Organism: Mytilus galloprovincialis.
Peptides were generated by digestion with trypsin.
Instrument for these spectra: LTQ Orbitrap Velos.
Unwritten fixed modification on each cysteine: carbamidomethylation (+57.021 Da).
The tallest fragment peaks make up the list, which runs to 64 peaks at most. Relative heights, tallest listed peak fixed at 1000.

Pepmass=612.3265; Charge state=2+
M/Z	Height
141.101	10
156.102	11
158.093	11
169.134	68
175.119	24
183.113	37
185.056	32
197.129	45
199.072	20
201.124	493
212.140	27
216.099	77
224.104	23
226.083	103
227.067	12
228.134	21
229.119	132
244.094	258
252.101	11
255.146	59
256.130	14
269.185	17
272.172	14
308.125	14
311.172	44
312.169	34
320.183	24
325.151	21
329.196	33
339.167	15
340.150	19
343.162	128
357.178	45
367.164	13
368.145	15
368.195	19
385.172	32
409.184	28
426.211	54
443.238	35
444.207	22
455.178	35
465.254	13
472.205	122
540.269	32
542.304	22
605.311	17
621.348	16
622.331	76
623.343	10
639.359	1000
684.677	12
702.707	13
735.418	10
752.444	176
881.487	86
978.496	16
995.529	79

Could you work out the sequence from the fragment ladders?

At charge 2+, a precursor m/z of 612.3265 gives a neutral mass of 1222.638 Da.

The y series is read from the C-terminus and starts from water plus a proton (19.018):
y1 175.119: +156.101 = R
y2 272.172: +97.053 = P
y3 329.196: +57.024 = G
y4 443.238: +114.042 = N
y5 542.304: +99.066 = V
y6 639.359: +97.055 = P
y7 752.444: +113.085 = L/I
y8 881.487: +129.043 = E
y9 995.529: +114.042 = N
Subtract the last y ion from the whole peptide (MH+): 228.12 = a gap (could be D + L/I, or E + V, in either order)

b-ion series, N-terminus onward, starting at 1.007 (a proton):
b2 229.119: +228.112 = a gap (could be D + L/I, or E + V, or M + P, in either order)
b3 343.162: +114.043 = N
b4 472.205: +129.043 = E

Result: [gap 228.112]NELPVNGPR, incomplete where a mass is shown. Leu and Ile weigh the same, so both are written L.

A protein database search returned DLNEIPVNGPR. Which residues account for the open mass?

228.112: DL, 228.111 by calculation
The whole peptide comes to 1222.631 Da, against 1222.638 measured.

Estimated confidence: very strong
Fragment ions: 158.09 y(1)-NH3+; 169.13 int PV-CO; 175.12 y(1)+; 197.13 int PV; 201.12 a(2)+; 216.10 int NE-CO; 226.08 int NE-H2O; 228.13 int LN; 229.12 b(2)+; 244.09 int NE; 255.15 y(2)-NH3+; 272.17 y(2)+; 311.17 int PVN; 312.17 y(3)-NH3+; 320.18 y(6)++; 325.15 b(3)-H2O+; 329.20 y(3)+; 339.17 int LNE-H2O; 343.16 b(3)+; 357.18 int LNE; 368.20 int PVNG; 426.21 y(4)-NH3+; 443.24 y(4)+; 444.21 a(4)+; 455.18 b(4)-NH3+; 472.21 b(4)+; 542.30 y(5)+; 622.33 y(6)-NH3+; 639.36 y(6)+; 735.42 y(7)-NH3+; 752.44 y(7)+; 881.49 y(8)+; 978.50 y(9)-NH3+; 995.53 y(9)+